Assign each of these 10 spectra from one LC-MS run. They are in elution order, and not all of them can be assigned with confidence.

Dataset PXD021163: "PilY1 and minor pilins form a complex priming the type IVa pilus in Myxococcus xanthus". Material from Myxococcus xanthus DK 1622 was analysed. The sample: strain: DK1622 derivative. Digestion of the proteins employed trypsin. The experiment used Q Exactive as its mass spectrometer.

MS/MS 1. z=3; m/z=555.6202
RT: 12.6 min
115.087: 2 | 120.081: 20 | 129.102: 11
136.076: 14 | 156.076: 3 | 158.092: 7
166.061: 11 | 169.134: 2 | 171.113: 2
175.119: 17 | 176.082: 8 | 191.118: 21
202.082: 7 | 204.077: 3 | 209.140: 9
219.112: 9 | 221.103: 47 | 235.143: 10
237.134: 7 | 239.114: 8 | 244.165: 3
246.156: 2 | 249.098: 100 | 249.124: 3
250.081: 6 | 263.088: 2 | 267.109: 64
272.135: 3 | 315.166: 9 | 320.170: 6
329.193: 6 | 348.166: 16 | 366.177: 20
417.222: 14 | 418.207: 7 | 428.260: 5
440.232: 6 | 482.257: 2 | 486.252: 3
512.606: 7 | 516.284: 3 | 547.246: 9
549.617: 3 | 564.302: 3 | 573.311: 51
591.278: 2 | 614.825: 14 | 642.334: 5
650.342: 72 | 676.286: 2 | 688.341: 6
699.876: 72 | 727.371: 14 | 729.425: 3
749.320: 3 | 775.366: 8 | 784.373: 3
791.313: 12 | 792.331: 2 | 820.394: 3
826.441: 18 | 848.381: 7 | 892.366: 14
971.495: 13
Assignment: EHVATRPVSN[+0.9840]GVGAGGR
Assignment confidence: confident
Next best: nothing close
Theoretical neutral mass: 1663.8390 Da | Precursor mass error: -0.2 ppm | Share of listed intensity explained: 64% | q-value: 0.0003
Assigned peaks:
249.098 b2-H2O
650.342 y14++
699.876 y15++
267.109 b2
573.311 y7
366.177 b3
175.119 y1
348.166 b3-H2O
614.825 y13++
417.222 y5
971.495 y11
219.112 b4++
209.140 int. HV-CO
239.114 a2
775.366 y9
237.134 int. HV
512.606 y16+++
158.092 y1-NH3
688.341 y8
329.193 int. ATR
428.260 int. VATR
564.302 y12++
486.252 y11++
549.617 precursor-H2O+++
272.135 y3-NH3
516.284 y6
171.113 int. VA

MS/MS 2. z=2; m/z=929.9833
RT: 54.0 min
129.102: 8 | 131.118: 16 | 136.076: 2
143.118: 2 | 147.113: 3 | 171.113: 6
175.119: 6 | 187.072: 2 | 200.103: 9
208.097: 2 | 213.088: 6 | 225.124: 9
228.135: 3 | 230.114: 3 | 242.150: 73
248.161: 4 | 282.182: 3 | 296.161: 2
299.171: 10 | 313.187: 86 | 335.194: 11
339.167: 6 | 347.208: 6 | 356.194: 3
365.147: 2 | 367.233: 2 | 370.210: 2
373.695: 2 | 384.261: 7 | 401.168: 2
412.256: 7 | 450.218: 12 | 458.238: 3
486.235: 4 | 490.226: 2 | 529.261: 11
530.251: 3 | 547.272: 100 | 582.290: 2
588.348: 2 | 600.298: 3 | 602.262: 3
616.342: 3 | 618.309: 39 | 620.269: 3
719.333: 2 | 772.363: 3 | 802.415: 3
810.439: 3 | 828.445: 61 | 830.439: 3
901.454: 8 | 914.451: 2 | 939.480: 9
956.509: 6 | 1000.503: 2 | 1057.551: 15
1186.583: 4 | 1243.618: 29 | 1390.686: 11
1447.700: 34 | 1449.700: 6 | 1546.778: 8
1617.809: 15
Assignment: IQAVGFGETQPIAPN[+0.9840]STK
Assignment confidence: confident
Next best: nothing close
Theoretical neutral mass: 1857.9472 Da | Precursor mass error: +2.6 ppm | Share of listed intensity explained: 87% | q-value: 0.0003
Assigned peaks:
547.272 y5
313.187 b3
242.150 b2
828.445 y8
618.309 y6
1447.700 y14
1243.618 y12
1617.809 y16
1057.551 y10
450.218 y4
529.261 y5-H2O
335.194 y3
1390.686 y13
299.171 int. QAV
225.124 b2-NH3
200.103 int. QA
939.480 y9-NH3
129.102 y1-H2O
1546.778 y15
412.256 b4
384.261 a4
956.509 y9
171.113 int. AV
213.088 int. PN[+0.9840]
248.161 y2
228.135 int. AVG
147.113 y1
600.298 y6-H2O
282.182 int. PIA
530.251 y5-NH3
802.415 b8
230.114 int. TQ
810.439 y8-H2O
616.342 b6
356.194 int. QAVG
296.161 b3-NH3
588.348 a6
143.118 int. AV-CO
187.072 int. GE
401.168 int. PN[+0.9840]ST

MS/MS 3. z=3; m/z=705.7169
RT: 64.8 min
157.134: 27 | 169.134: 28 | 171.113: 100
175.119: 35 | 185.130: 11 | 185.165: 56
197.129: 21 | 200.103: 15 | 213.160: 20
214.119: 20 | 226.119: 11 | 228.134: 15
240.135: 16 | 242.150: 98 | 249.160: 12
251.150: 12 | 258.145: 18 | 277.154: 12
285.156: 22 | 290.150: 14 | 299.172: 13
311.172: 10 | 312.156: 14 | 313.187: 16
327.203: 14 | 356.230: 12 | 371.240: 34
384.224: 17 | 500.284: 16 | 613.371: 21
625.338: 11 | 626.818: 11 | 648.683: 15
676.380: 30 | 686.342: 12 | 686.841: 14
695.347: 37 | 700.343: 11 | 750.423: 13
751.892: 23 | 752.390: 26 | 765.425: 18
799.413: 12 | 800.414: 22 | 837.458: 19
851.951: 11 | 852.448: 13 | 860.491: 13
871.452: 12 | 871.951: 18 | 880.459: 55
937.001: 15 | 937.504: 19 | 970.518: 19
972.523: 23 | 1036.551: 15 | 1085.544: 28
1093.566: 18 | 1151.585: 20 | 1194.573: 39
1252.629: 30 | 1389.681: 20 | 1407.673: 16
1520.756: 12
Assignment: GIAIGSILHTDAQSHLEPVR at M+1
Assignment confidence: confident
Next best: nothing close
Theoretical neutral mass: 2113.1280 Da | Share of listed intensity explained: 65% | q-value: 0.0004
Assigned peaks:
171.113 b2
242.150 b3
880.459 y16++
695.347 y12++
175.119 y1
371.240 y3
1252.629 y11
169.134 int. PV-CO
157.134 int. IA-CO
752.390 y13++ isotope
751.892 y13++
972.523 y18++
197.129 int. PV
613.371 y5
1389.681 y12
1151.585 y10
937.504 y17++ isotope
970.518 b19++
837.458 y7
258.145 int. IGS
871.951 y16-NH3++
240.135 int. IGS-H2O
500.284 y4
937.001 y17++
1036.551 y9
200.103 int. AQ
648.683 y18+++
686.841 y12-NH3++
750.423 y6
852.448 y15++ isotope
251.150 int. LH
871.452 y16-H2O++
686.342 y12-H2O++
799.413 b16-NH3++
185.130 int. IA
626.818 y11++
851.951 y15++

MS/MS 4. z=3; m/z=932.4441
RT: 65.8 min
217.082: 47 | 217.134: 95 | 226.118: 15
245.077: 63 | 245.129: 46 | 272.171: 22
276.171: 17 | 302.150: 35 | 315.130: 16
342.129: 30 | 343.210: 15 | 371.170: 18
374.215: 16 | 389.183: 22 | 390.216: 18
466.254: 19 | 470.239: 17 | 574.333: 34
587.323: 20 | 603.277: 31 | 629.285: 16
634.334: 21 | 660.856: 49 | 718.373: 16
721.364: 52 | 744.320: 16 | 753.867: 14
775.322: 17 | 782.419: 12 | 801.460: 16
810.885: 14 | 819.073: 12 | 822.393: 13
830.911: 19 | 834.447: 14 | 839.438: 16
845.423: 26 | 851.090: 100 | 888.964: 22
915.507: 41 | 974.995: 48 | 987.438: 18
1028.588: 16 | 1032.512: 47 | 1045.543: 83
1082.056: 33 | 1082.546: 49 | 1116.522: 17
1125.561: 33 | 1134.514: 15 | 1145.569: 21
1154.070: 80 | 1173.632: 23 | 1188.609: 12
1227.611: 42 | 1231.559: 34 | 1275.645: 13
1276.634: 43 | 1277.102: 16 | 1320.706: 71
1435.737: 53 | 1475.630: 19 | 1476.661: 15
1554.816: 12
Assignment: DEPFGSVDGDVNKN[+0.9840]FKNPLSYQAPR
Assignment confidence: confident
Next best: nothing close
Theoretical neutral mass: 2794.3198 Da | Precursor mass error: -3.3 ppm | Share of listed intensity explained: 68% | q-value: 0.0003
Assigned peaks:
851.090 y23+++
217.134 int. PF-CO
1045.543 y9
1154.070 y21++
1320.706 y11
245.077 b2
1435.737 y12
721.364 y6
660.856 y11++
974.995 y17++
217.082 a2
1032.512 y18++
245.129 int. PF
1227.611 y22++
302.150 int. PFG
1125.561 y20++
1082.056 y19++
603.277 int. PFGSVD
342.129 b3
1173.632 y10
389.183 int. PFGS
272.171 y2
1145.569 y21-NH3++
634.334 y5
587.323 y10++
466.254 y8++
1475.630 b14
390.216 int. FKN
276.171 int. FK
839.438 y14++
718.373 y12++
343.210 y3
834.447 y7
782.419 y13++

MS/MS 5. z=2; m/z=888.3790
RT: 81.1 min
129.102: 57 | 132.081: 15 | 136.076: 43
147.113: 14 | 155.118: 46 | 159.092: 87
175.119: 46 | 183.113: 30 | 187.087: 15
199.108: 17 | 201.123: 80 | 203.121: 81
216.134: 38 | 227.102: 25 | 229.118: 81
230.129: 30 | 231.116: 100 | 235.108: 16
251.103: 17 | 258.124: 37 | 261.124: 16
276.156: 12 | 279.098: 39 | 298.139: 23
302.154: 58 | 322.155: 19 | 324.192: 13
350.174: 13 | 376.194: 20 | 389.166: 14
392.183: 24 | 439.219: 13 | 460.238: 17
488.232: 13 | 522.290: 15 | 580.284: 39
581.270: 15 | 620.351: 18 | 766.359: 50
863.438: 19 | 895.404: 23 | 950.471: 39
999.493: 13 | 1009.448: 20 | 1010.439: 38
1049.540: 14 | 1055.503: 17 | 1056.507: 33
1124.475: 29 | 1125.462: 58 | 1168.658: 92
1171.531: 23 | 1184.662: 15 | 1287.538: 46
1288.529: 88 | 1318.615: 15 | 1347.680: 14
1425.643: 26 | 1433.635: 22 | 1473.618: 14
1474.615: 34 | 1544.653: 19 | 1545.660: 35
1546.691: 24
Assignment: VMAWYDN[+0.9840]EWGFSNR
Assignment confidence: fairly confident
Next best: nothing close
Theoretical neutral mass: 1774.7410 Da | Precursor mass error: +1.4 ppm | Share of listed intensity explained: 41% | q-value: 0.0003
Assigned peaks:
231.116 b2
1288.529 y10
159.092 Imm-W
203.121 a2
302.154 b3
1125.462 y9
766.359 y6
175.119 y1
136.076 Imm-Y
580.284 y5
1010.439 y8
1545.660 y12
1474.615 y11
895.404 y7
376.194 y3
460.238 a4
389.166 int. MAW
488.232 b4

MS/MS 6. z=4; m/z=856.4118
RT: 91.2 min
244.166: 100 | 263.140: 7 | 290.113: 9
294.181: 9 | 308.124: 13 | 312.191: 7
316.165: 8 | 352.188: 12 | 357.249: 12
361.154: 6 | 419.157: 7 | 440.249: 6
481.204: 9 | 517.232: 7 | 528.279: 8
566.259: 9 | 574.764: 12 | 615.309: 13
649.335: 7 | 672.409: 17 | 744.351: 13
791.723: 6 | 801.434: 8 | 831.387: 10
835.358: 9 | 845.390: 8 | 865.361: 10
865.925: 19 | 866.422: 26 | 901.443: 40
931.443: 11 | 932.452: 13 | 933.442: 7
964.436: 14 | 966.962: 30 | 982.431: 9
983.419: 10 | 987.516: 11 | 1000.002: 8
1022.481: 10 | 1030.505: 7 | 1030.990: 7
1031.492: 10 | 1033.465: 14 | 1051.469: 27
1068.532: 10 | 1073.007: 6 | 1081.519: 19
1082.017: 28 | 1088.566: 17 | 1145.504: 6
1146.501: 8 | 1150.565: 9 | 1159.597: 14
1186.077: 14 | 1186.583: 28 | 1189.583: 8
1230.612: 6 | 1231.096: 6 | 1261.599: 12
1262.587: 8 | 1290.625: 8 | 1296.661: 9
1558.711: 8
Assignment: GYSEN[+0.9840]GKQVSPITQMAGTFEHATGEEPFALPK
Assignment confidence: fairly confident
Next best: nothing close
Theoretical neutral mass: 3421.6136 Da | Precursor mass error: +1.3 ppm | Share of listed intensity explained: 67% | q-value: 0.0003
Assigned peaks:
244.166 y2
901.443 y17++
966.962 y18++
1082.017 y20++ isotope
1186.583 y22++
1051.469 b10
866.422 y16++ isotope
865.925 y16++
1081.519 y20++
672.409 y6
1088.566 y10
964.436 b9
1033.465 b10-H2O
1159.597 y11
308.124 b3
1261.599 b12
357.249 y3
574.764 b11++
987.516 y9
1022.481 y19-NH3++
865.361 b8
1031.492 y19++ isotope
294.181 int. PIT-H2O
290.113 b3-H2O
1296.661 y12
316.165 int. PFA
312.191 int. PIT
419.157 b4-H2O
517.232 b10-H2O++
1030.990 y19++
440.249 int. PITQ
361.154 int. TQM
1073.007 y20-NH3++

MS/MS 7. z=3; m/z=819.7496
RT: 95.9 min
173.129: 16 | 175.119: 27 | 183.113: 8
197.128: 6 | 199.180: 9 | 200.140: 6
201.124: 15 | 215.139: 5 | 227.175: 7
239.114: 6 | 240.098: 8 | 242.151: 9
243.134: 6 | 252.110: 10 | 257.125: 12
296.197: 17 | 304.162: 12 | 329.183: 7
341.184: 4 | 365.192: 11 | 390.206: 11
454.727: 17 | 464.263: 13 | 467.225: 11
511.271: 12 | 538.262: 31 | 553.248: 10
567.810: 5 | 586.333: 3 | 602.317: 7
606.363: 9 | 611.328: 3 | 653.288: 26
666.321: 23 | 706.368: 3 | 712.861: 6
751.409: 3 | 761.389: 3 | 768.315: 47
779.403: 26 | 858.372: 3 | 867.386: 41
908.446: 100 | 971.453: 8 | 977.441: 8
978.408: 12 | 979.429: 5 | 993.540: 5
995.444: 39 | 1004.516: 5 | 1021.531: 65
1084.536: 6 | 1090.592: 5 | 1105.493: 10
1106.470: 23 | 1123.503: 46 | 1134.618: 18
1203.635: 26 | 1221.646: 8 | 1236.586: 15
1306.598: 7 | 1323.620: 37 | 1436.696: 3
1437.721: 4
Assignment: HNIVSDIELISIQQVN[+0.9840]DAYER
Assignment confidence: confident
Next best: nothing close
Theoretical neutral mass: 2456.2183 Da | Precursor mass error: +3.5 ppm | Share of listed intensity explained: 89% | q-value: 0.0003
Assigned peaks:
908.446 b8
1021.531 b9
768.315 y6
1123.503 y9
867.386 y7
995.444 y8
1323.620 y11
538.262 y4
175.119 y1
1203.635 b11-H2O
779.403 b7
653.288 y5
1106.470 y9-NH3
666.321 b6
1134.618 b10
454.727 b8++
173.129 int. IS-CO
201.124 int. IS
1236.586 y10
464.263 b4
304.162 y2
978.408 y8-NH3
511.271 b9++
257.125 int. QQ
467.225 y3
390.206 b7++
365.192 b3
252.110 b2
553.248 y9-H2O++
1105.493 y9-H2O
242.151 int. IQ
199.180 int. LI-CO
183.113 int. IS-H2O
977.441 y8-H2O
1221.646 b11
227.175 int. LI
329.183 int. SIQ
1306.598 y11-NH3
602.317 b11-H2O++
243.134 int. IE
993.540 a9
215.139 int. IE-CO
567.810 b10++
761.389 b7-H2O
611.328 b11++
751.409 a7
1436.696 y12

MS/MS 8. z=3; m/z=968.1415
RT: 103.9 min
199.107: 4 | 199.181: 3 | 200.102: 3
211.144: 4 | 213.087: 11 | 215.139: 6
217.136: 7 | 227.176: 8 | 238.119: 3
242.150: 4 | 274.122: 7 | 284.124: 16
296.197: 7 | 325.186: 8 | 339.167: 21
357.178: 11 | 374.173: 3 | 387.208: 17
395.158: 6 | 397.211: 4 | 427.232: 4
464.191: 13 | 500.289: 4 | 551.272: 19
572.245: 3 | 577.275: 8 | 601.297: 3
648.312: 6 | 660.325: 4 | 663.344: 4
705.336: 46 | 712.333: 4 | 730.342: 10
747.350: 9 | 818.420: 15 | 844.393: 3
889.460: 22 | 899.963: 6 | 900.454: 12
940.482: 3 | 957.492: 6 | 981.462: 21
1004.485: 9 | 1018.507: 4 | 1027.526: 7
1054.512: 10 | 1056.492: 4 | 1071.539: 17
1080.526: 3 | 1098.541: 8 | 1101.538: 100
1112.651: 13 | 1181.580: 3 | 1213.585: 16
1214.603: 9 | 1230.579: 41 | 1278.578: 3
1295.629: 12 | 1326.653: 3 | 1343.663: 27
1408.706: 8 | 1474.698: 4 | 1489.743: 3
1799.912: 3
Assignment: LLC[+57.0215]LC[+57.0215]SPLNPTGTMIEPDALGAIC[+57.0215]ER at M+1
Assignment confidence: confident
Next best: nothing close
Theoretical neutral mass: 2900.3904 Da | Share of listed intensity explained: 68% | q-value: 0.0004
Assigned peaks:
1101.538 y10
705.336 y6
1230.579 y11
1343.663 y12
889.460 y8
551.272 y10++
1071.539 b9
387.208 b3
284.124 int. PDA
818.420 y7
464.191 y3
357.178 int. PTGT
213.087 int. PD
1054.512 b9-NH3
1004.485 y9
747.350 b6
577.275 y4
227.176 b2
325.186 int. PLN
274.122 int. LC[+57.0215]
957.492 b8
648.312 y5
199.107 int. PT
242.150 int. ALG
397.211 int. PDAL
660.325 b5
500.289 b4
211.144 int. PL
1474.698 y13
199.181 a2
844.393 b7
374.173 int. MIE
1326.653 b12

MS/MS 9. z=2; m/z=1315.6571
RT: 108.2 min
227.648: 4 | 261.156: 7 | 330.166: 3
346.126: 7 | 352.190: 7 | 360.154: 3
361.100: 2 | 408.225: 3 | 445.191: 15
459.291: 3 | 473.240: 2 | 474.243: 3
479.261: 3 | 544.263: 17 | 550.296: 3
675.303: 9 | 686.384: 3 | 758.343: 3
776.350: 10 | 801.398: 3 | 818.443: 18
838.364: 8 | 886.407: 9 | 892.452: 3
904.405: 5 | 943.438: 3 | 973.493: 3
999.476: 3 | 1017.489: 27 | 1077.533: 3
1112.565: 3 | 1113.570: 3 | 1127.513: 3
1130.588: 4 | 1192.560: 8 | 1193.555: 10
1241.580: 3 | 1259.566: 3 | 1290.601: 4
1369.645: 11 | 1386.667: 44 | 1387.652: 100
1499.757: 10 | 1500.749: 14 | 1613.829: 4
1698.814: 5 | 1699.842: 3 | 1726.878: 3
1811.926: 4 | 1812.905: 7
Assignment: DTEVVMTQLILPPDAN[+0.9840]NLDAAFGGK
Assignment confidence: tentative
Next best: nothing close
Assigned peaks:
1387.652 y14
1017.489 b9
544.263 b5
445.191 b4
1500.749 y15
1369.645 y14-H2O
776.350 b7
1193.555 y12
886.407 b8-H2O
675.303 b6
346.126 b3
261.156 y3
904.405 b8
1130.588 b10
1613.829 y16
1290.601 y13
1113.570 b10-NH3
892.452 y9
758.343 b7-H2O
1726.878 y17
330.166 int. TEV
550.296 y6
408.225 y4
1112.565 b10-H2O
999.476 b9-H2O
479.261 y5

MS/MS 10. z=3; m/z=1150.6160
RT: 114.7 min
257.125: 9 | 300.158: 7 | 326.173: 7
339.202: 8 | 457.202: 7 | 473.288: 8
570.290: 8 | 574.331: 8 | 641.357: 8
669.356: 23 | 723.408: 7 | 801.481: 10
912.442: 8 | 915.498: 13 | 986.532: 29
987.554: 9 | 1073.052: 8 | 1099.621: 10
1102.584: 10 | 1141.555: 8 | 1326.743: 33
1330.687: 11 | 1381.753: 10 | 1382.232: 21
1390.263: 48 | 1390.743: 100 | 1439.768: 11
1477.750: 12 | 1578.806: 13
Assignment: LGAQAEVPGVAGTWKDLTNNVNLLANNLTAQVR at M+2
Assignment confidence: tentative
Next best: LGAQAEVPGVAGTWKDLTN[+0.9840]NVNLLANNLTAQVR at M+1 (doubtful); LGAQAEVPGVAGTWKDLTNN[+0.9840]VNLLANNLTAQVR at M+1 (doubtful)
Assigned peaks for the first candidate:
1390.263 y26++
1326.743 y12
986.532 y9
669.356 b7
1578.806 b31-H2O++
915.498 y8
1439.768 y27++
1099.621 y10
1381.753 y26-NH3++
257.125 int. GAQ
570.290 b6
574.331 y5
473.288 y4
300.158 int. AEV
326.173 int. EVP